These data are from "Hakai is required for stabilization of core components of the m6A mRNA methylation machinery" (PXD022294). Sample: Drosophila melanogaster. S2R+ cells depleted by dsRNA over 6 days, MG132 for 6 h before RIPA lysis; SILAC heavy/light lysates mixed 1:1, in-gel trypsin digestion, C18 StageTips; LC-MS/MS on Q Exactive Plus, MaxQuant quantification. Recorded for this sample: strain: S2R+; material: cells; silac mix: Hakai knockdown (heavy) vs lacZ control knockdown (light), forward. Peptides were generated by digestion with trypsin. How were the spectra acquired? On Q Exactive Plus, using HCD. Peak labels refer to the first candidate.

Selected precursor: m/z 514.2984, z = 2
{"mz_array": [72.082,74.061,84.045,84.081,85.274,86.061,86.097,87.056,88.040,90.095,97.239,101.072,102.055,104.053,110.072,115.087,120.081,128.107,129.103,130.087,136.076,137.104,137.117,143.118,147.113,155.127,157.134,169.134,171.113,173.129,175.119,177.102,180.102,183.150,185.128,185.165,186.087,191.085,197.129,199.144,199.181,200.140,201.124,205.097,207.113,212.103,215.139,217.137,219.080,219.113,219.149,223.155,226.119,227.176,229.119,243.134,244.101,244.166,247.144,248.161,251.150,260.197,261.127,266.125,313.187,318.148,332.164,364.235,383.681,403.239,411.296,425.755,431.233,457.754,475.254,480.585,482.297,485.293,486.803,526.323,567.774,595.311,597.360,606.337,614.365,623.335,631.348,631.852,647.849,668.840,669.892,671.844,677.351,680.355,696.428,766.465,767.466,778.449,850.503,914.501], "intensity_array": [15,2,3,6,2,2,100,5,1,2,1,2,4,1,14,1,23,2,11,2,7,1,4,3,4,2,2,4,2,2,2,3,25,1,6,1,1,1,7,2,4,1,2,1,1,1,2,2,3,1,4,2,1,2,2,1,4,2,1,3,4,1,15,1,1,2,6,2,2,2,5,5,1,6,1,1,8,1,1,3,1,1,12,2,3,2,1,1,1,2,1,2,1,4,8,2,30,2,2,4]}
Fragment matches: y1 (185.128) | y3 (411.296) | y4 (526.323) | y5 (597.360) | y6 (696.428) | y7 (767.466) | y8 (914.501) | y8++ (457.754) | b2 (261.127) | b3 (332.164) | b4 (431.233) | y8-CH4SO (850.503) | y8-CH4SO++ (425.755) | b2-CH4SO (197.129) | a4 (403.239) | precursor-CH4SO++ (482.297) | internal-AV-CO (143.118) | internal-AV (171.113) | internal-M(+15.99)A-CO (191.085) | internal-LL-CO (199.181) | internal-DL-CO (201.124) | internal-M(+15.99)A (219.080) | internal-LL (227.176) | internal-DL (229.119) | internal-M(+15.99)AV (318.148) | imm(V) (72.082) | imm(L/I) (86.097) | imm(D) (88.040) | imm(M) (104.053)
Likeliest peptide: IM(+15.99)AVADLLR(+10.01) - 0.99
Monoisotopic mass: 1026.5771 Da
Bond coverage: 7 of 8
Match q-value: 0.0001
From protein: Rac GTPase-activating protein 1 (tum, Q9N9Z9)
Protein's organism: Drosophila melanogaster
Measured neutral mass: 1026.582 Da
Residues whose order the peaks leave open: none